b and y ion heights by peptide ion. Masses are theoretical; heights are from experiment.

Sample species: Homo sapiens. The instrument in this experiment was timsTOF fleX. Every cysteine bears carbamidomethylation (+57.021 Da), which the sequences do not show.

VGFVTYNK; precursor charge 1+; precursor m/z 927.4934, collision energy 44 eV
403.234 999 b4
424.219 957 y3
504.282 652 b5
525.267 704 y4
624.335 862 y5
667.345 116 b6
771.404 526 y6
781.388 568 b7

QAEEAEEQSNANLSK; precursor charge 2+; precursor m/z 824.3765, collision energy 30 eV
234.145 884 y2
461.272 177 y4
529.225 999 b5
532.309 486 y5
646.352 663 y6
658.268 734 b6
733.384 725 y7
787.310 221 b7
861.442 575 y8
915.369 477 b8
990.485 442 y9
1002.401 734 b9
1119.528 416 y10
1187.481 681 b11
1190.565 442 y11
1301.524 274 b12
1414.608 212 b13
1448.650 362 y13

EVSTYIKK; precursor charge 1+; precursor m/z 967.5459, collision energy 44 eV
275.208 294 y2
388.292 901 y3
551.355 421 y4
580.261 999 b5
652.403 392 y5
693.345 617 b6
739.435 431 y6
821.440 696 b7

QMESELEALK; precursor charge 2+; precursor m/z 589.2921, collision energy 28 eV
460.277 338 y4
573.361 999 y5
702.403 823 y6
789.435 500 y7
918.478 529 y8
1049.518 573 y9

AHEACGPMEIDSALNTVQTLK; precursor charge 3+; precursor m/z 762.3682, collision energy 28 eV
260.197 404 y2
338.146 162 b3
361.245 216 y3
362.148 299 b7^2+
409.183 397 b4
427.668 364 b8^2+
458.777 317 y8^2+
489.303 292 y4
492.189 371 b9^2+
537.811 346 y10^2+
548.731 415 b10^2+
569.214 79 b5
588.372 476 y5
595.325 314 y11^2+
606.245 458 b11^2+
626.235 220 b6
649.761 559 b12^2+
651.867 234 y12^2+
685.279 505 b13^2+
689.419 418 y6
723.288 130 b7
741.821 512 b14^2+
798.843 209 b15^2+
803.462 999 y7
849.367 310 b16^2+
854.328 155 b8
858.945 234 y16^2+
898.901 299 b17^2+
916.546 657 y8
962.930 476 b18^2+
974.479 188 y18^2+
983.371 170 b9
987.583 180 y9
1013.454 303 b19^2+
1039.001 195 y19^2+
1069.996 260 b20^2+
1074.615 191 y10
1096.455 177 b10
1189.642 382 y11
1211.482 141 b11
1298.514 40 b12
1302.726 101 y12
1369.551 180 b13

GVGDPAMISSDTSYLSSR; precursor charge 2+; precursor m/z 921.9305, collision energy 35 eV
329.146 773 b4
741.360 738 b8
1015.469 999 y9
1102.501 309 y10
1215.585 511 y11

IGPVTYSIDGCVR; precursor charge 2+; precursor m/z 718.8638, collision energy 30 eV
367.234 999 b4
468.282 709 b5
491.239 763 y4
606.266 440 y5
631.345 644 b6
718.377 655 b7
719.350 601 y6
806.383 440 y7
831.461 612 b8
969.446 580 y8
1003.509 473 b10
1070.494 526 y9
1169.562 97 y10

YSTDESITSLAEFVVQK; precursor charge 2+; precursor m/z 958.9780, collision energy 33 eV
275.171 999 y2
374.240 771 y3
467.177 391 b4
473.308 521 y4
596.220 554 b5
620.377 793 y5
683.252 565 b6
749.419 98 y6
796.336 630 b7
820.456 586 y7
897.384 456 b8
933.540 771 y8
1020.572 445 y9
1097.500 348 b10
1121.620 684 y10
1444.648 413 b13
1450.779 380 y13